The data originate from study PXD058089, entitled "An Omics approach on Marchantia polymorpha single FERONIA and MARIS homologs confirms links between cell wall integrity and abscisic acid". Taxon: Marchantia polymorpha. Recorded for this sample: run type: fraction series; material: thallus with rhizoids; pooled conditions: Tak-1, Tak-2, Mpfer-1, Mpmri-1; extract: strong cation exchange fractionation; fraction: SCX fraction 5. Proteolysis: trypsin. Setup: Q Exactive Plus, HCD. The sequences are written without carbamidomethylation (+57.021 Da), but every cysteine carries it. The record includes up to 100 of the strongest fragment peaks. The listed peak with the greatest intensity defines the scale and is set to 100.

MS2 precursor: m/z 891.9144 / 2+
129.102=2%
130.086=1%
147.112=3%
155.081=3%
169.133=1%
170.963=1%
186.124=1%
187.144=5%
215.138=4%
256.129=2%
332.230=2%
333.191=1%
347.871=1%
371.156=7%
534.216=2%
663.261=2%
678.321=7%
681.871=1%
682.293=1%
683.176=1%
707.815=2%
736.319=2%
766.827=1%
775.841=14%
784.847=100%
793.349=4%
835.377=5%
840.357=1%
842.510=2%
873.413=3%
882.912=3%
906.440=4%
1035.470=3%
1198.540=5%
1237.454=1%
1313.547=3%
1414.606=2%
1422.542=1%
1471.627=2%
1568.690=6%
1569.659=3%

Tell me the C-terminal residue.
Residue: lysine (K).

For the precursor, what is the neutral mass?
The value is 1781.814 Da, the product of (m/z − 1.00728) and 2.

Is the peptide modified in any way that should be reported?
No.

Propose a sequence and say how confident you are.
1) LTPGTDYEIDCGEGKK (confident, 99%)

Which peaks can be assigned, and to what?
m/z 129.102: y1-H2O
m/z 130.086: y1-NH3
m/z 147.112: y1
m/z 155.081: internal PG
m/z 186.124: internal GK
m/z 187.144: a2
m/z 215.138: b2
m/z 256.129: internal TPG
m/z 332.230: y3
m/z 371.156: internal PGTD
m/z 534.216: internal PGTDY
m/z 663.261: internal PGTDYE
m/z 678.321: y6
m/z 707.815: y12²⁺
m/z 736.319: y13²⁺
m/z 775.841: y14-H2O²⁺
m/z 784.847: y14²⁺
m/z 793.349: y7
m/z 835.377: y15²⁺
m/z 882.912: prec-H2O²⁺
m/z 906.440: y8
m/z 1035.470: y9
m/z 1198.540: y10
m/z 1313.547: y11
m/z 1414.606: y12
m/z 1471.627: y13
m/z 1568.690: y14

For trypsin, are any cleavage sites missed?
Yes: after K15 (1 in all).